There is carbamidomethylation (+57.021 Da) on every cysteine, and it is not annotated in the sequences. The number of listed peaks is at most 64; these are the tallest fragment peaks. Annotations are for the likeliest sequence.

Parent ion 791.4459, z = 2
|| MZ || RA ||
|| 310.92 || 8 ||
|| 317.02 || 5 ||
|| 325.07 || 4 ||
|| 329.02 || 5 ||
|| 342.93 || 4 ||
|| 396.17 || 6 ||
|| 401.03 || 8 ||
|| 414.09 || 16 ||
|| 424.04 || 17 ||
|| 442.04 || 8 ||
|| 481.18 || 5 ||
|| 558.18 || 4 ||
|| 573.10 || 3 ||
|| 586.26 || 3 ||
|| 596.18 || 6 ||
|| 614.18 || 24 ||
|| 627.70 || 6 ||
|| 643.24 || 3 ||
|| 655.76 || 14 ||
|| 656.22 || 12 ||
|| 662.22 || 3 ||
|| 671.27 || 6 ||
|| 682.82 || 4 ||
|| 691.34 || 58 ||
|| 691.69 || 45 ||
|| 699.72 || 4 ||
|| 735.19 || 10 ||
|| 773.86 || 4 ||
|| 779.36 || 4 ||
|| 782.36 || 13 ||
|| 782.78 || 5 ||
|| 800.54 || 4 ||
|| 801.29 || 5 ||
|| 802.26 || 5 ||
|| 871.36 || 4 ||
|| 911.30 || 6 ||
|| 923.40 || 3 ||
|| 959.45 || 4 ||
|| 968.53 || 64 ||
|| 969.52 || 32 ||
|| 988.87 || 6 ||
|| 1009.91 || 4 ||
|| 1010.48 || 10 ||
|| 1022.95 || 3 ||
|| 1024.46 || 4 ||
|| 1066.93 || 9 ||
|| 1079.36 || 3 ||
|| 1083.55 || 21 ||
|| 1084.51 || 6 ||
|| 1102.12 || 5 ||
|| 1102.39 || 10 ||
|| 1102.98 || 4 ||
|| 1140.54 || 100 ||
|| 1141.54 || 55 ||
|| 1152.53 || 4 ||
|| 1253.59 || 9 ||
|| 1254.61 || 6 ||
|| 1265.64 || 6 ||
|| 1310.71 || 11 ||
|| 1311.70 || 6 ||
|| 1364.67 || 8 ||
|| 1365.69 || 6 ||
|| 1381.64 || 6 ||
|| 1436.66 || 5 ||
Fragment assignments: 317.02 y3, 558.18 y5, 671.27 y6, 800.54 y7, 871.36 y8, 968.53 y9, 1083.55 y10, 1140.54 y11, 1253.59 y12, 1310.71 y13, 655.76 y13++, 1381.64 y14, 691.34 y14++, 329.02 b4, 614.18 b7, 911.30 b10, 1024.46 b11, 1152.53 b12, 1265.64 b13, 424.04 b5-H2O, 481.18 b6-H2O, 596.18 b7-H2O, 414.09 a5, 586.26 a7, 969.52 y9 isotope, 1084.51 y10 isotope, 1141.54 y11 isotope, 1254.61 y12 isotope, 1311.70 y13 isotope
Possible sequences:
1. TVAGIGDPAELQLVAK: 0.99
Modified residues: none | Elemental formula: C70H120N18O23 | Monoisotopic mass: 1580.8774 Da | Precursor mass error: -0.1 ppm | Cleavages seen: 12 of 15 | Observed mass: 1580.877 Da

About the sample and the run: Taxonomy: Rhizobium cf. leguminosarum. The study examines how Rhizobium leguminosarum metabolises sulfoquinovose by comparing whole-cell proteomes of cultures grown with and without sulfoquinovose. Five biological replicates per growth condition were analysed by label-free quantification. Sample conditions: material: whole cell lysate; treatment: sulfoquinovose. The protein sample was treated with trypsin for digestion. The instrument was LTQ Orbitrap Elite, and the fragmentation method was CID. Fragment m/z values are accurate only to about 0.5.